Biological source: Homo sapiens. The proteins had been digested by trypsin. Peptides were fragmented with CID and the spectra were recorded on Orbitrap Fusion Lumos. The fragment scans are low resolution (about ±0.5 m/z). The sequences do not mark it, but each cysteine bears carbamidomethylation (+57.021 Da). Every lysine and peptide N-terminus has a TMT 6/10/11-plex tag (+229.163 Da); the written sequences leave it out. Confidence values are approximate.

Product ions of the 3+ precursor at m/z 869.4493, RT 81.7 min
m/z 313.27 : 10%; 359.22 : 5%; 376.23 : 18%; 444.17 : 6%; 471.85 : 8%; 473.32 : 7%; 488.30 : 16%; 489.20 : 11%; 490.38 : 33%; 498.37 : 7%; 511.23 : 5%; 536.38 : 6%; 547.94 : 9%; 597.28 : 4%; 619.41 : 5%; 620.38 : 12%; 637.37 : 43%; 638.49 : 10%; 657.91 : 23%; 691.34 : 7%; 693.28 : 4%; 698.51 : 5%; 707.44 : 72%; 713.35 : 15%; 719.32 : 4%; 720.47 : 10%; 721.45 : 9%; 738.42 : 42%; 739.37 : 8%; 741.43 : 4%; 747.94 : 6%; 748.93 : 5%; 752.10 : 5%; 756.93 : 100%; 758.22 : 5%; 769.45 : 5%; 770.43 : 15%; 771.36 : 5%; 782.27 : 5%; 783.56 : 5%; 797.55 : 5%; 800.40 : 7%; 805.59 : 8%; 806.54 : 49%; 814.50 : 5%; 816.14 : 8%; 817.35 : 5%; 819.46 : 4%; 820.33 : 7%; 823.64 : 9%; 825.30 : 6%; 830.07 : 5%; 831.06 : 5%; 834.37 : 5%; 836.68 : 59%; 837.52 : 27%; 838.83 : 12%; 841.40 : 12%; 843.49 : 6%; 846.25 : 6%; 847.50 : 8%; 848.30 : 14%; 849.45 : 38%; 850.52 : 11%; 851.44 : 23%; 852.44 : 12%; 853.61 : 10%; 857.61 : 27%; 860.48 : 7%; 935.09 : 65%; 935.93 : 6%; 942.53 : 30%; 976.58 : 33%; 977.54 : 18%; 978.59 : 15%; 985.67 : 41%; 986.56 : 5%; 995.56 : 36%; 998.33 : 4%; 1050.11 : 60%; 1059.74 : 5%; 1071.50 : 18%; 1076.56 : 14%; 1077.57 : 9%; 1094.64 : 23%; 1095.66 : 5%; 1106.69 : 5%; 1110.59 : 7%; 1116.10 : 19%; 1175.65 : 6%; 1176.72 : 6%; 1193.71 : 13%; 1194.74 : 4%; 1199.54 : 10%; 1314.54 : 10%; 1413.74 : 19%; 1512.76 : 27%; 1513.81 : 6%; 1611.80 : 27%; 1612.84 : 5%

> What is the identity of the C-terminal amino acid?
Residue: lysine (K).

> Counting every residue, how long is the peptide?
Residues: 19.

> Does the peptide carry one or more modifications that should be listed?
No modifications to list.

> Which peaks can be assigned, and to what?
376.23: y1; 473.32: y2-NH3; 488.30: b2; 490.38: y2; 498.37: y6++; 547.94: y7++; 619.41: y3-H2O; 620.38: y3-NH3; 637.37: y3; 638.49: y3 13C; 657.91: b10++; 707.44: b11++; 713.35: b4; 720.47: y4-H2O; 738.42: y4; 739.37: y4 13C; 747.94: b12-H2O++; 756.93: b12++; 797.55: b13-H2O++; 800.40: b5; 806.54: b13++; 843.49: a6; 849.45: y5-H2O; 850.52: y5-H2O 13C; 935.09: b15++; 942.53: b7; 976.58: b16-H2O++; 985.67: b16++; 995.56: y6; 1050.11: b17-H2O++; 1071.50: b8; 1076.56: y7-H2O; 1094.64: y7; 1095.66: y7 13C; 1175.65: y8-H2O; 1193.71: y8; 1194.74: y8 13C; 1199.54: b9; 1314.54: b10; 1413.74: b11; 1512.76: b12; 1513.81: b12 13C; 1611.80: b13; 1612.84: b13 13C

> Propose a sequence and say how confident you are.
EEPQSAAEQDVVVQETFNK
Reliability: 0.99

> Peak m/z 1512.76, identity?
The identity of the m/z 1512.76 peak is b12: the first 12 residues (EEPQSAAEQDVV), charge 1+.